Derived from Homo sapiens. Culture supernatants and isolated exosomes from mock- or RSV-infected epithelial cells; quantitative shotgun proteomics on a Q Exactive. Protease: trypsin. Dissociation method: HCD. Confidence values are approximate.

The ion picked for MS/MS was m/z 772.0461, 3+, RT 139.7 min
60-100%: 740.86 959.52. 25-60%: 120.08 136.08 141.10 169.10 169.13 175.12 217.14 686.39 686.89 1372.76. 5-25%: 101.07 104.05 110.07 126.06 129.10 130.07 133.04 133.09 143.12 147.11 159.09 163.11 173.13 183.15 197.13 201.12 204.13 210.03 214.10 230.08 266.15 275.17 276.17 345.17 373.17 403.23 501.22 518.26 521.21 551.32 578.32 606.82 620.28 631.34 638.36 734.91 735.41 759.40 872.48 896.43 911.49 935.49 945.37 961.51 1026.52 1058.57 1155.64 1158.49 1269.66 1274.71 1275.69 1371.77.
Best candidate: WWQSQNDVNPVSLQLDLDR at M+1
How sure: 90%
Other possibilities: none
PTMs: none
Formula: C102H153N29O33
Matched intensity: 29%
Bonds covered: 13 of 18
Source protein: Laminin subunit beta-3 (LAMB3, Q13751)
Protein positions: 94-112
Residues the ladder does not order: S4-D7, L17-D18
Assignments: y1 175.12; y3 403.23; y4 518.26; y5 631.34; y6 759.40; y7 872.48; y8 959.52; y9 1058.57; y10 1155.64; y10^2+ 578.32; y11 1269.66; b2 373.17; b3 501.22; b7 945.37; b9 1158.49; a2 345.17; imm(Q) 101.07; imm(W) 159.09